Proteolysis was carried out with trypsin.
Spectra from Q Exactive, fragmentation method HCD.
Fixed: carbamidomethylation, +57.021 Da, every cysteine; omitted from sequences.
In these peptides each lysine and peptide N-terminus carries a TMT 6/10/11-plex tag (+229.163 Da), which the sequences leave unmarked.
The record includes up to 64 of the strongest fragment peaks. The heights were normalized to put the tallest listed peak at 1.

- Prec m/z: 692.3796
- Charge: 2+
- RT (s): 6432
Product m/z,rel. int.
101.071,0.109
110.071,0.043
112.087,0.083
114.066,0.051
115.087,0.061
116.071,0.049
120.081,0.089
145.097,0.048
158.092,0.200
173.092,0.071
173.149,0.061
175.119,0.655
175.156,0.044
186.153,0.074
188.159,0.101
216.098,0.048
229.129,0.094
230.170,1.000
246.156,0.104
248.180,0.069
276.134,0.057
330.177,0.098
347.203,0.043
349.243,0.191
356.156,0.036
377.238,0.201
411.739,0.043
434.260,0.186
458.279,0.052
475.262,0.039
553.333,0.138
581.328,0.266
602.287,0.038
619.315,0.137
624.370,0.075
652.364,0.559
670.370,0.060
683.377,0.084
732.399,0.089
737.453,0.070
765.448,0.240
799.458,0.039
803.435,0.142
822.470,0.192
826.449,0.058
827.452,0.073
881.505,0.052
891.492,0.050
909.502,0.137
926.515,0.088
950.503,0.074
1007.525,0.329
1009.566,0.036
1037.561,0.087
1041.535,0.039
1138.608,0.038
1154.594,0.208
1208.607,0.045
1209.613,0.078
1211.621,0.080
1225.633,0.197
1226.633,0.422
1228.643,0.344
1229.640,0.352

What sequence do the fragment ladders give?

Precursor at m/z 692.3796 and 2+, hence neutral mass 1382.745 Da.

Here is the y series, read from the C-terminus and starting from water plus a proton (19.018):
y1 175.119: +156.101 = R
y2 246.156: +71.037 = A
y3 347.203: +101.047 = T
y4 475.262: +128.059 = Q
y6 619.315: +144.053 = maybe G + S; order not shown
y7 732.399: +113.084 = L/I
y8 803.435: +71.036 = A
y9 950.503: +147.068 = F
y10 1007.525: +57.022 = G
The gap from the last y ion to the whole peptide (MH+) is 376.23, which corresponds to F with the terminal +229.16

From the N-terminus, the b series, with one proton (1.007) as its origin:
b1 377.238: +376.231 = F with the terminal +229.16
b2 434.260: +57.022 = G
b3 581.328: +147.068 = F
b4 652.364: +71.036 = A
b5 765.448: +113.084 = L/I
b6 822.470: +57.022 = G
b7 909.502: +87.032 = S
b8 1037.561: +128.059 = Q
b9 1138.608: +101.047 = T
Final b -> MH+ less water: 227.13 = maybe A + R, or L/I + N, or Q + V; order not shown

Assigned peptide FGFAIGSQTAR, theoretical mass 1382.751 Da. The steps do not tell L from I, so the letters chosen there are not shown by the ladders.

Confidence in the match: 99%
Labelled peaks: 175.119 y1 | 246.156 y2 | 347.203 y3 | 475.262 y4 | 619.315 y6 | 732.399 y7 | 803.435 y8 | 950.503 y9 | 1007.525 y10 | 377.238 b1 | 434.260 b2 | 581.328 b3 | 652.364 b4 | 765.448 b5 | 822.470 b6 | 909.502 b7 | 1037.561 b8 | 1138.608 b9 | 158.092 y1-NH3 | 229.129 y2-NH3 | 330.177 y3-NH3 | 602.287 y6-NH3 | 891.492 b7-H2O | 349.243 a1 | 553.333 a3 | 624.370 a4 | 737.453 a5 | 881.505 a7 | 1009.566 a8 | 683.377 precursor-H2O++ | 145.097 TA-CO internal | 173.092 TA internal | 216.098 SQ internal | 276.134 GFA internal | 101.071 Q immonium | 112.087 R-NH3 immonium | 120.081 F immonium | 230.170 whole tag